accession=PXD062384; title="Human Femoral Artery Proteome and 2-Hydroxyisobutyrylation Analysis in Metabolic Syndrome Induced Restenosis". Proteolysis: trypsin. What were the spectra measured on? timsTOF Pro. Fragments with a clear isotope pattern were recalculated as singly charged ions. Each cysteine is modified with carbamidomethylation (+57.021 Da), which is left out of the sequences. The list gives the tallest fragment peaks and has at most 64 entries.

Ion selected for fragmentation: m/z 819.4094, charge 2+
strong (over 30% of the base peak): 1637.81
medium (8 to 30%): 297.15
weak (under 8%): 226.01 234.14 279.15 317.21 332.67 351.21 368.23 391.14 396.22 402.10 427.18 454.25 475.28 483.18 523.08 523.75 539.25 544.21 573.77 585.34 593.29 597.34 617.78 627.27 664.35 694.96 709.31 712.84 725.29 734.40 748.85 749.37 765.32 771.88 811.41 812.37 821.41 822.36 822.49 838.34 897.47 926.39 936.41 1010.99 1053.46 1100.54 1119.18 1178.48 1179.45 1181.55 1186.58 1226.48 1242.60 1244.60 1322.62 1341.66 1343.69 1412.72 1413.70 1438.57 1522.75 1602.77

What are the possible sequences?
{"PQAVGSSNYASTSAGLK": "99%"}

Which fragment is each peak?
279.15 (b3-18), 297.15 (b3), 317.21 (y3), 368.23 (a4), 396.22 (b4), 475.28 (y5), 593.29 (y12(2+)), 734.40 (y8), 897.47 (y9), 1242.60 (y13), 1341.66 (y14), 1412.72 (y15), 1522.75 (y16-18), 1637.81 (prec)

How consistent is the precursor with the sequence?
The theoretical m/z is 819.4101, which gives an error of -0.9 ppm.

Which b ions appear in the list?
b3 and b4.